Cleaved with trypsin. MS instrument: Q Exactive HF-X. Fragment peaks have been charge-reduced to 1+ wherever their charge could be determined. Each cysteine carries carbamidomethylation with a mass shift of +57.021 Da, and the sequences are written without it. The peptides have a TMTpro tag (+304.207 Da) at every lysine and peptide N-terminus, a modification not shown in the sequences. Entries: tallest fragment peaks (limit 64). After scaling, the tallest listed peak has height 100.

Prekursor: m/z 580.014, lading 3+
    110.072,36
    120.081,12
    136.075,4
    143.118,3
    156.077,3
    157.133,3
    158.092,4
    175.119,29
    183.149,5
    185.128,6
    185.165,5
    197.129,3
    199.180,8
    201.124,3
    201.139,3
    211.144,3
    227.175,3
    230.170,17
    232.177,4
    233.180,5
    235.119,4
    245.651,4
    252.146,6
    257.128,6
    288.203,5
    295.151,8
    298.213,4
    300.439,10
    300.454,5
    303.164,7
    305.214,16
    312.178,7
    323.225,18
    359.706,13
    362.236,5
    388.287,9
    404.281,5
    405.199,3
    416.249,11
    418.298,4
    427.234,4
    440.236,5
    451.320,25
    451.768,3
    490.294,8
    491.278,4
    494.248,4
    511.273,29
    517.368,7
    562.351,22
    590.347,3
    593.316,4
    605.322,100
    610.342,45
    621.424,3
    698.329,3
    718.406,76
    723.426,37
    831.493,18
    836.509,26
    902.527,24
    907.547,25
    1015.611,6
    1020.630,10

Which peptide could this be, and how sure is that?
GQDLLALIVAQHR, 99%

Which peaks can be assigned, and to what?
110.072 imm(H), 157.133 int(LA-CO), 158.092 y1-NH3, 175.119 y1, 185.128 int(LA), 199.180 int(LL-CO), 227.175 int(LL), 295.151 y2-NH3, 298.213 int(LLA), 305.214 cleaved tag, 312.178 y2, 362.236 b1, 440.236 y3, 490.294 b2, 494.248 y4-NH3, 511.273 y4, 593.316 y5-NH3, 605.322 b3, 610.342 y5, 718.406 b4, 723.426 y6, 831.493 b5, 836.509 y7, 902.527 b6, 907.547 y8, 1015.611 b7, 1020.630 y9

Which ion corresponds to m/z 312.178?
Peak m/z 312.178 -> y2: the last 2 residues (HR), charge 1+.

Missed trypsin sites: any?
No, none.

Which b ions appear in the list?
b1, b2, b3, b4, b5, b6 and b7.